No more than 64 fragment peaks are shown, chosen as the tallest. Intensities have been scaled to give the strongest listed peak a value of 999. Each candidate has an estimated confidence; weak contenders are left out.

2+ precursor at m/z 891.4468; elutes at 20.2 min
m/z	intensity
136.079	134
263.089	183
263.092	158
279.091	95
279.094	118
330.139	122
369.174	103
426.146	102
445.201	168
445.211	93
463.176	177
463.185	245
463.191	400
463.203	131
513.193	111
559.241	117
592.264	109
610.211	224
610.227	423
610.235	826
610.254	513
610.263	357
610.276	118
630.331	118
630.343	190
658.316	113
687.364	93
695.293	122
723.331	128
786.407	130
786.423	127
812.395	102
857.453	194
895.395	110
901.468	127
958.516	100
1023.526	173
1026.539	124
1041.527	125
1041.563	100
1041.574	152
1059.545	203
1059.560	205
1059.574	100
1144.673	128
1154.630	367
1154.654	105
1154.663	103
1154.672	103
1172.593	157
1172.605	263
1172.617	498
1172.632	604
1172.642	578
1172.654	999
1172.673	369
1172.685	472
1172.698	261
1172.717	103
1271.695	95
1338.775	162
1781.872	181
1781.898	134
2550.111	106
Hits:
1. KPPSYNVATTLPSYDE: 99%
Modified residues: none
Share of listed intensity explained: 28%
Bond coverage: 9 of 15
Protein match: NEDD4 family-interacting protein 1 (NDFIP1, Q9BT67)
Protein's organism: Homo sapiens
What each peak is:
* 263.089 = y2
* 426.146 = y3
* 513.193 = y4
* 610.235 = y5
* 723.331 = y6
* 687.364 = b6
* 786.407 = b7
* 857.453 = b8
* 958.516 = b9
* 1059.545 = b10
* 1172.632 = b11
* 1041.527 = b10-18
* 1154.630 = b11-18
* 1781.872 = p
* 445.211 = int(PPSY)
* 463.185 = int(PSYD)
* 658.316 = int(PPSYNV)

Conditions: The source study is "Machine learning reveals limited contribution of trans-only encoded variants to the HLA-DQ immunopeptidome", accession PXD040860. Sample organism: Homo sapiens. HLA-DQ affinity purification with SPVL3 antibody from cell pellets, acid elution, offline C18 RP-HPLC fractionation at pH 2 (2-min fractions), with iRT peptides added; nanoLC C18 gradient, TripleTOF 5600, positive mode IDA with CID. The spectra come from peptides that were not subjected to protease digestion. Instrument = TripleTOF 5600.